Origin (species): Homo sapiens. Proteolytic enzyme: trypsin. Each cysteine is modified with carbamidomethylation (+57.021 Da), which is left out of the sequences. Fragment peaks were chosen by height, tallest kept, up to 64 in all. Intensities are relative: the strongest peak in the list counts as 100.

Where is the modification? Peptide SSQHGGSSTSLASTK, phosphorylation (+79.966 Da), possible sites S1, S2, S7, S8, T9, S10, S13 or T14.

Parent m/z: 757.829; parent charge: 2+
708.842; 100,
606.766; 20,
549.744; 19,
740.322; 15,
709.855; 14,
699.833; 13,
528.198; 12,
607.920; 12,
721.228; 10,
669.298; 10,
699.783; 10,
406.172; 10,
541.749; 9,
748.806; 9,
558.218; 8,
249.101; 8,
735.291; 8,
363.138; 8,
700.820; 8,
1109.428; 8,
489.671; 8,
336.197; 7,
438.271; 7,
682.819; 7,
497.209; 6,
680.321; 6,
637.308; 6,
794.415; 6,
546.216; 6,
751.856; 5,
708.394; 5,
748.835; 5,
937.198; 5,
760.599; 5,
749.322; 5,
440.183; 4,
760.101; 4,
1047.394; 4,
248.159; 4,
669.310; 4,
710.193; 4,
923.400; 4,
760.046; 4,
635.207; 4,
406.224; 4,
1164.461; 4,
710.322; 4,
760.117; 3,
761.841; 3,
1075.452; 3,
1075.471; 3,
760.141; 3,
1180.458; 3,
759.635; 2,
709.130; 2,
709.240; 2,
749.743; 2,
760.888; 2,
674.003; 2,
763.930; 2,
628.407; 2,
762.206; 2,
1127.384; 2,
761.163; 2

b7 at 721.228 and y8 at 794.415 can be explained by S7 but not by S8. The observation of b7 at 721.228 and y8 at 794.415 is consistent with S7 and inconsistent with T9. It is S7, and not S10, that fits b7 at 721.228 and y8 at 794.415. The modification is placed on S7, which gives SSQHGGS[Phospho]STSLASTK.

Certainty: 90%
Peaks accounted for:
248.16 y2
406.17 b9-H3PO4^2
406.22 y4
440.18 b4
489.67 b10-H2O^2
497.21 b5
541.75 b12-H3PO4^2
546.22 b11-H2O^2
606.77 y12^2
708.84 precursor-H3PO4^2
721.23 b7
748.84 precursor-H2O^2
749.32 precursor-NH3^2
794.42 y8
1075.47 y11
1109.43 b11
1180.46 b12